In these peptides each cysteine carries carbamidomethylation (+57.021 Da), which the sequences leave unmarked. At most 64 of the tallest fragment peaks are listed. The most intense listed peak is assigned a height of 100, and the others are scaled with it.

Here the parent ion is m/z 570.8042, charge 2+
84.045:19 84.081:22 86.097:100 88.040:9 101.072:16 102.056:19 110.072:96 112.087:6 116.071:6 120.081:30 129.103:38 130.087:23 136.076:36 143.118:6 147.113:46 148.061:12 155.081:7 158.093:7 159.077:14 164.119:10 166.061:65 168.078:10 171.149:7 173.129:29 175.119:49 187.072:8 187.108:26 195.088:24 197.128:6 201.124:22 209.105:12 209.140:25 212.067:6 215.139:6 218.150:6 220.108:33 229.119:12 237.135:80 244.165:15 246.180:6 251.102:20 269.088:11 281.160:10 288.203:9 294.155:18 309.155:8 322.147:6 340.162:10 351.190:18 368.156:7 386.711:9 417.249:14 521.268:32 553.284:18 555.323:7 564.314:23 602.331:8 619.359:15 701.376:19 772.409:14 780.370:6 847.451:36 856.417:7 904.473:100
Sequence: VHGPMPFSLR (99%)
Formula: C52H81N15O12S; Error: +2.5 ppm; Explained intensity: 50%; Cleavages seen: 6 of 9; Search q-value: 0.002; Protein's organism: Caenorhabditis elegans; Residues the ladder does not order: P4-M5, P6-S8
Peak identities: 175.119 -> y1 | 288.203 -> y2 | 619.359 -> y5 | 847.451 -> y7 | 904.473 -> y8 | 521.268 -> y9^2+ | 237.135 -> b2 | 294.155 -> b3 | 158.093 -> y1-17 | 602.331 -> y5-17 | 209.140 -> a2 | 155.081 -> GP internal | 173.129 -> SL-28 internal | 195.088 -> HG internal | 201.124 -> SL internal | 86.097 -> Imm-L/I | 110.072 -> Imm-H | 112.087 -> Imm-R-17 | 120.081 -> Imm-F

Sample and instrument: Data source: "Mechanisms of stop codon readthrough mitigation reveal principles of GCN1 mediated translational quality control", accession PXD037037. The study covers Caenorhabditis elegans and Homo sapiens. Peptides were produced with trypsin as the protease. Setup: Q Exactive HF, HCD.